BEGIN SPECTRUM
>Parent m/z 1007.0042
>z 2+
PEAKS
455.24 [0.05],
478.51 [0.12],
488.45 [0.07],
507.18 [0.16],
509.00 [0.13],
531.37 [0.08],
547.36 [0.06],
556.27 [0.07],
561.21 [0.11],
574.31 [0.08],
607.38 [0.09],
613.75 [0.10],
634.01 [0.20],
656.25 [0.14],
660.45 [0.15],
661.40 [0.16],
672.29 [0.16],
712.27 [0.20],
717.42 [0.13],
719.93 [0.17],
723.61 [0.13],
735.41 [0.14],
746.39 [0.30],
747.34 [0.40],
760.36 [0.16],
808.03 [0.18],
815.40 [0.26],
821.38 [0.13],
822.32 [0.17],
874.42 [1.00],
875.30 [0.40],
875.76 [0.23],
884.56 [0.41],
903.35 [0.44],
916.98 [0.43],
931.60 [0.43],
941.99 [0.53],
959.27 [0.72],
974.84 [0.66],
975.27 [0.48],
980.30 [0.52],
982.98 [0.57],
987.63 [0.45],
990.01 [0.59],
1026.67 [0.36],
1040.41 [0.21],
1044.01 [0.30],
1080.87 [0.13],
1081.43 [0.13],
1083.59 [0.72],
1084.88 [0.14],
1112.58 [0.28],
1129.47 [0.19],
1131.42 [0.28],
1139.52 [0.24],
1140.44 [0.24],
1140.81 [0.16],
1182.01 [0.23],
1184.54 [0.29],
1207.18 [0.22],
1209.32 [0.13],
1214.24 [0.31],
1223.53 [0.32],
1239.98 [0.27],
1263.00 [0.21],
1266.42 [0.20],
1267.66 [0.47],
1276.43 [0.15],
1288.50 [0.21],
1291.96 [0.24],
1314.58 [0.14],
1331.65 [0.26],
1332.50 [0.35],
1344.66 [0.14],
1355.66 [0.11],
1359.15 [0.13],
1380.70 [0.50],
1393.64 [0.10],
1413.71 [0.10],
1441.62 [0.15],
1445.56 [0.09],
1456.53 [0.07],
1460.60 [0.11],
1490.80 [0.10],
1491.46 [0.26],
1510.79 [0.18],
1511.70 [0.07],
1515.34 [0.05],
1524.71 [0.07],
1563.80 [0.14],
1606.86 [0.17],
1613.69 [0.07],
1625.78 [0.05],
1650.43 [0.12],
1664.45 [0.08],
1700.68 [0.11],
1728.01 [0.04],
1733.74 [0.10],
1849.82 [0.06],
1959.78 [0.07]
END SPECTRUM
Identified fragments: 746.39: y7, 874.42: y8, 987.63: y9, 1129.47: y11, 884.56: b9, 1026.67: b11, 1139.52: b12, 1267.66: b13, 1380.70: b14, 1112.58: y11-17, 1606.86: b16-18, 672.29: a7, 875.30: y8 13C
Candidates, best first:
#1 IEAALSDALAALQIEDPSAD (65%)
#2 none of these (35%)
Neutral mass: 2011.994 Da

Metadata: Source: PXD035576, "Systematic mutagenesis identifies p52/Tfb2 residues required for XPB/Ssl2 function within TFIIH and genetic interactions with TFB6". Sampled organism(s): Saccharomyces cerevisiae. Conditions of this sample: material: Rad3-protein A immunoprecipitate (TFIIH) from whole-cell extract; medium: CSM minus leucine; extract: IgG pull-down, TEV elution, trypsin digest. Proteolysis: trypsin. Acquisition was done on Orbitrap Eclipse. Expect fragment mass errors of up to 0.5 m/z.